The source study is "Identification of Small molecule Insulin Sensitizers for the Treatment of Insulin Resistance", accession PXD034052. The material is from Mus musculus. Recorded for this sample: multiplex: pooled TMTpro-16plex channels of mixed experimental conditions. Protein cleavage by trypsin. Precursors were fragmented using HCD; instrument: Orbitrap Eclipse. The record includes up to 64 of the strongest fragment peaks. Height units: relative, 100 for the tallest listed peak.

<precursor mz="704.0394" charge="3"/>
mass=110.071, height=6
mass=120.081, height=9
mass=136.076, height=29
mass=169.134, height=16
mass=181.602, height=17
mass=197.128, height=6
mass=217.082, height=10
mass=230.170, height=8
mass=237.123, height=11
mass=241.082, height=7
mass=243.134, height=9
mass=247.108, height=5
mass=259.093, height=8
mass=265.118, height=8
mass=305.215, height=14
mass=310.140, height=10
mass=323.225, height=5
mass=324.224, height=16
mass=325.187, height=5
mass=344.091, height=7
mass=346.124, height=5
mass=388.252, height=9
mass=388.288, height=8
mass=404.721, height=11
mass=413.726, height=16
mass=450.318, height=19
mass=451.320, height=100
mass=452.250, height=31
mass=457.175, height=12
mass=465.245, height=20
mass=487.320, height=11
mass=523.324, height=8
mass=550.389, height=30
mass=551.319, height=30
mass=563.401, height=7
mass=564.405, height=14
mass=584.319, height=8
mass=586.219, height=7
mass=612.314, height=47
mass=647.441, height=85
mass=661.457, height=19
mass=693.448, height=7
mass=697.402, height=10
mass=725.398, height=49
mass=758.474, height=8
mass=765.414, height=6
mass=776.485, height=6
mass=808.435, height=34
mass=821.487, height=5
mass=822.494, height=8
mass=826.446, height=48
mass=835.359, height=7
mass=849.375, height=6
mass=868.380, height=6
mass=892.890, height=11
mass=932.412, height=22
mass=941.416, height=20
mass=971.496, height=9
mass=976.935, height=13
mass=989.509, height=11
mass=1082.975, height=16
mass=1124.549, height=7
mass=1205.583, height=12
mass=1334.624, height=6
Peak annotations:
immonium F 120.081
immonium Y 136.076
internal PV-CO 169.134
internal PV 197.128
internal TD 217.082
internal TY-CO 237.123
internal EE-H2O 241.082
internal TY-H2O 247.108
internal EE 259.093
internal TY 265.118
intact tag 305.215
y_3^2+ 324.224
internal TDE 346.124
y_1 451.320
b_1 465.245
y_2 550.389
a_2 584.319
b_2 612.314
y_3 647.441
a_3 697.402
b_3 725.398
y_4-H2O 758.474
y_4 776.485
b_4-H2O 808.435
b_4 826.446
b_5-H2O 971.496
b_5 989.509
b_7 1205.583
b_8 1334.624
Candidate: [TMTpro]-C[Carbamidomethyl]FITYTDEEPVK[TMTpro]
Certainty: 99%
Modified residues: a TMTpro tag on the N-terminus, carbamidomethylation on C1 and a TMTpro tag on K12 | Molecular formula: C83[13C]14H150N16[15N]4O29S | Theoretical neutral mass: 2109.0949 Da | Mass error: +0.7 ppm | Intensity explained: 61% | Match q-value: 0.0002 | Source protein: Heterogeneous nuclear ribonucleoprotein D-like (Hnrnpdl, Q9Z130) | Species: Mus musculus | Observed mass: 2109.096 Da | Residues the ladder does not order: T6-D7